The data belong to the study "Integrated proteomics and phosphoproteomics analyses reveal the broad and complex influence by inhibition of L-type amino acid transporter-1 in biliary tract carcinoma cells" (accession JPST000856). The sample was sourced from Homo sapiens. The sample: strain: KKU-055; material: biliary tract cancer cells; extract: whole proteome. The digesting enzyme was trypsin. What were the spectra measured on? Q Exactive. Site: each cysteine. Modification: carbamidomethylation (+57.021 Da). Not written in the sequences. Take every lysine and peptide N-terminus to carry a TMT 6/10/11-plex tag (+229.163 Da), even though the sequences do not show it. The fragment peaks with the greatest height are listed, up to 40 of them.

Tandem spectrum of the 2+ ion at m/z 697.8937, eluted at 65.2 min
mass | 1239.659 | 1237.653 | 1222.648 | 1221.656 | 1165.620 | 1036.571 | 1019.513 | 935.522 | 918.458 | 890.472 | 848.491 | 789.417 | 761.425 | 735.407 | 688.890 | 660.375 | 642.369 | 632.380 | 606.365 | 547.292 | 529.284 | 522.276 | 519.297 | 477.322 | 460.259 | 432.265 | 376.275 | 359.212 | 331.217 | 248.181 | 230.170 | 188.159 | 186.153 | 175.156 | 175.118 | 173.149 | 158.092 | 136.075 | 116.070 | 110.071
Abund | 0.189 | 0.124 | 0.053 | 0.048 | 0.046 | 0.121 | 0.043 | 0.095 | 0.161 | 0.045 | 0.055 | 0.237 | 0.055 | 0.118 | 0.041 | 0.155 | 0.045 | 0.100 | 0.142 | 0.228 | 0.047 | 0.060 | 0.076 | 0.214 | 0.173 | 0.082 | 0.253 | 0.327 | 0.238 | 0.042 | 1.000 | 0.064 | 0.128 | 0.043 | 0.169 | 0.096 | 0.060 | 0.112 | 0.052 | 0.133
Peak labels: 230.170 [whole tag] | 331.217 [a1] | 359.212 [b1] | 376.275 [y1] | 432.265 [a2] | 460.259 [b2] | 477.322 [y2] | 519.297 [a3] | 529.284 [b3-18] | 547.292 [b3] | 606.365 [y3] | 632.380 [a4] | 642.369 [b4-18] | 660.375 [b4] | 688.890 [parent-18(2+)] | 735.407 [y4] | 761.425 [a5] | 789.417 [b5] | 848.491 [y5] | 918.458 [b6] | 935.522 [y6] | 1019.513 [b7] | 1036.571 [y7]
Ranking:
1. ETSLEETK [99%]
Elemental formula: C54[13C]8H105N11[15N]2O22; Theoretical neutral mass: 1393.7706 Da; Precursor error: +1.6 ppm; Intensity explained: 73%; Backbone bonds with an ion: 7 of 7; Protein: E3 ubiquitin-protein ligase HUWE1 (HUWE1, Q7Z6Z7); Order not fixed by the main ion series: none